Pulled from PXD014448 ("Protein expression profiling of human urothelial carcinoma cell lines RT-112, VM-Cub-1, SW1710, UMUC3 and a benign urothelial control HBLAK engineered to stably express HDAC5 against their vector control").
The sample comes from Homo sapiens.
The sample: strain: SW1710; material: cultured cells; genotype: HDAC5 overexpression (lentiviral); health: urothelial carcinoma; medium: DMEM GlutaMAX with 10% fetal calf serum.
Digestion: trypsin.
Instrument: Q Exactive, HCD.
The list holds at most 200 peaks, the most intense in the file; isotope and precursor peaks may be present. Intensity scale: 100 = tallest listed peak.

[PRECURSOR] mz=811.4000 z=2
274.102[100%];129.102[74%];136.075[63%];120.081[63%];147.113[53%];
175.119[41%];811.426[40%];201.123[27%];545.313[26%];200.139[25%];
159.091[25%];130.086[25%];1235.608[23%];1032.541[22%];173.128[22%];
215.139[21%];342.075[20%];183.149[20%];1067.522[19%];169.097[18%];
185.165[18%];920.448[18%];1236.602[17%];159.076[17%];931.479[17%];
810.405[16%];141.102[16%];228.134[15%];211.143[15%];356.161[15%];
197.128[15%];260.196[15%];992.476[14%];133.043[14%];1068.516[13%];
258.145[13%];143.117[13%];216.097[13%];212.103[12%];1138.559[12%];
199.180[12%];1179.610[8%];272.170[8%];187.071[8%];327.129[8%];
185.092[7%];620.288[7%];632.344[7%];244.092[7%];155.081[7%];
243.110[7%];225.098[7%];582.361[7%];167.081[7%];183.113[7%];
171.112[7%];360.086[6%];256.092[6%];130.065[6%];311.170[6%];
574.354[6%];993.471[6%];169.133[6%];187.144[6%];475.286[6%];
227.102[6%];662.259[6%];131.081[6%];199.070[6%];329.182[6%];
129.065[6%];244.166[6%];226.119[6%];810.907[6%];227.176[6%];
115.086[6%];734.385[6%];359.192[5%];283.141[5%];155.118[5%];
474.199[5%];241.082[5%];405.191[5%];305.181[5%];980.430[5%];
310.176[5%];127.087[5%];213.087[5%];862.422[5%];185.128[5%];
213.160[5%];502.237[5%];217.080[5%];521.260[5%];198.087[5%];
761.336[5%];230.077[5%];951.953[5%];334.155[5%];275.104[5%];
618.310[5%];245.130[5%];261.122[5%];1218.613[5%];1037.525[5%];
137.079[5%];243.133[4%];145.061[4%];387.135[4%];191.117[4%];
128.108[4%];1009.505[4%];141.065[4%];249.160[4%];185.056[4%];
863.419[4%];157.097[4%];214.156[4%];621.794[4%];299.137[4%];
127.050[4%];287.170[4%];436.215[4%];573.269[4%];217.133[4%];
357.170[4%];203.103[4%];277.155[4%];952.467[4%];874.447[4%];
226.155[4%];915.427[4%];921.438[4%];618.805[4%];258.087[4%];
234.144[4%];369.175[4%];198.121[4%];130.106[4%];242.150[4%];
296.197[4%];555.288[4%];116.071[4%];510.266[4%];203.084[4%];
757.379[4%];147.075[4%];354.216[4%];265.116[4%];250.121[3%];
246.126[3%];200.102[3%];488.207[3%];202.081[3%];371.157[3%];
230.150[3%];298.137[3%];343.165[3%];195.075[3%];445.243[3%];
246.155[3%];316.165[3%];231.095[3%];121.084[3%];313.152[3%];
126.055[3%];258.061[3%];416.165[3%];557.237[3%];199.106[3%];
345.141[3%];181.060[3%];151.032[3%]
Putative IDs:
1) TGDLPAFGEC(+57.02)VGIASK: 0.99
Calculated monoisotopic mass: 1620.7818 Da
Precursor mass error: +2.3 ppm
Explained intensity: 32%
Bonds covered: 12 of 15
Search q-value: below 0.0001
Taxon: Homo sapiens
Order taken from the database: T1-G2, G8-E9, G12-I13
Peak identities: immonium F 120.081; immonium F isotope 121.084; y1-H2O 129.102; y1-NH3 130.086; y1-H2O isotope 130.106; a2 131.081; immonium C(cam) 133.043; b2-H2O 141.065; y1 147.113; b2 159.076; y2 234.144; int GIA 242.150; b3-H2O 256.092; b3 274.102; b3 isotope 275.104; y3-H2O 287.170; y3 305.181; int PAF 316.165; int GIAS 329.182; b4-H2O 369.175; y5 475.286; y6 574.354; y12++ 618.310; int PAFGEC(+57.02) 662.259; y7 734.385; y9 920.448; y10 1067.522; y10 isotope 1068.516; y11 1138.559; y12 1235.608; y12 isotope 1236.602